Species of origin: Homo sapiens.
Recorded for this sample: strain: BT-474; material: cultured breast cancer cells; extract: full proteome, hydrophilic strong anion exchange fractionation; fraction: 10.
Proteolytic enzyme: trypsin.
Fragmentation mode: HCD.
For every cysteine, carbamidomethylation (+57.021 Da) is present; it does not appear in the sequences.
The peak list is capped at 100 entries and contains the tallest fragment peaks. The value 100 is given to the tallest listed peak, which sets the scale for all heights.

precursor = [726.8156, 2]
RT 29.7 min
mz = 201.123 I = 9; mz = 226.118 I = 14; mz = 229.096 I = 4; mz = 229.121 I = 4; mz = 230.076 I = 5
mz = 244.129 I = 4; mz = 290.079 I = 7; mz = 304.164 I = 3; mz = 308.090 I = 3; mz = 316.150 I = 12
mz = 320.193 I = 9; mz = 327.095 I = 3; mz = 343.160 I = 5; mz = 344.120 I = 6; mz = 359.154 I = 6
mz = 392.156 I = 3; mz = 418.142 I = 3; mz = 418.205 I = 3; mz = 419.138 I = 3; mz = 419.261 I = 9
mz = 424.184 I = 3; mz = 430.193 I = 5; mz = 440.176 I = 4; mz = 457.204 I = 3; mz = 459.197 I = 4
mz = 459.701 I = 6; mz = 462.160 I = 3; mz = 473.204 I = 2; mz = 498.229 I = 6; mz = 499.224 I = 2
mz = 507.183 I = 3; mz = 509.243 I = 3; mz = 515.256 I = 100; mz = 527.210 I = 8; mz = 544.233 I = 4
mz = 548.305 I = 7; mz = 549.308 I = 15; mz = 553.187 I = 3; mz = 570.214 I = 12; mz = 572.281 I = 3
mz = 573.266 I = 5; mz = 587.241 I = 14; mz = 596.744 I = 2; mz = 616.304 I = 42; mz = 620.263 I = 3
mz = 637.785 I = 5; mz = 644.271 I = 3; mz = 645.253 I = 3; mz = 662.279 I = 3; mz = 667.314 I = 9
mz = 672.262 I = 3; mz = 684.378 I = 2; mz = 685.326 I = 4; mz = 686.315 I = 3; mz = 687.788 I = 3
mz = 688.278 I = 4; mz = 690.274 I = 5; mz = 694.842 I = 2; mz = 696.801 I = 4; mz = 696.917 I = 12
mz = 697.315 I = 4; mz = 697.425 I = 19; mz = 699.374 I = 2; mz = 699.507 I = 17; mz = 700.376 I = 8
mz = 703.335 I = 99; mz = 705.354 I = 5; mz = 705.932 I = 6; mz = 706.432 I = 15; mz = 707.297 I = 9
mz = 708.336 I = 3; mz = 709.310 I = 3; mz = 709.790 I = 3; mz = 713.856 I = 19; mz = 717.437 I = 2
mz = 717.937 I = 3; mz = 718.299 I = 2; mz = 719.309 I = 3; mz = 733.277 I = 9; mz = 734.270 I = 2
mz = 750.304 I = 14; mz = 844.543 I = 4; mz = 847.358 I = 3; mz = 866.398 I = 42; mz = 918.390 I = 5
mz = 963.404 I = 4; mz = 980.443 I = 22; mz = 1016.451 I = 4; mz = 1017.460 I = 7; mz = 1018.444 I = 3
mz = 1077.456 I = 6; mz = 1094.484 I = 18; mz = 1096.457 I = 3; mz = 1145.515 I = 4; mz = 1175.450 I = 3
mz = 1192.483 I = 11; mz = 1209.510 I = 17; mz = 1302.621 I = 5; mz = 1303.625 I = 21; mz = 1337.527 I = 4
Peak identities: 226.12 [b2-H2O], 230.08 [int. DN], 244.13 [b2], 304.16 [y2], 343.16 [int. LDN], 344.12 [int. DNN], 359.15 [b3], 392.16 [int. NNY], 418.21 [y3], 457.20 [int. LDNN], 473.20 [b4], 498.23 [y4-NH3], 507.18 [int. DNNY], 515.26 [y4], 570.21 [b5-NH3], 587.24 [b5], 596.74 [y10-NH3^2], 616.30 [y5], 685.33 [y6-H2O], 686.32 [y6-NH3], 703.34 [y6], 733.28 [b6-NH3], 750.30 [b6], 866.40 [y7], 980.44 [y8], 1077.46 [y9-NH3], 1094.48 [y9], 1192.48 [y10-NH3], 1209.51 [y10]
Possible peptides:
- [Carbamyl]-SLDNNYSTPNER (confidence 90%)
Formula: C58H89N19O25; Precursor mass error: -7.6 ppm; Cleavages seen: 9 of 11; From protein: Catenin delta-1 (CTNND1, O60716); Organism: Homo sapiens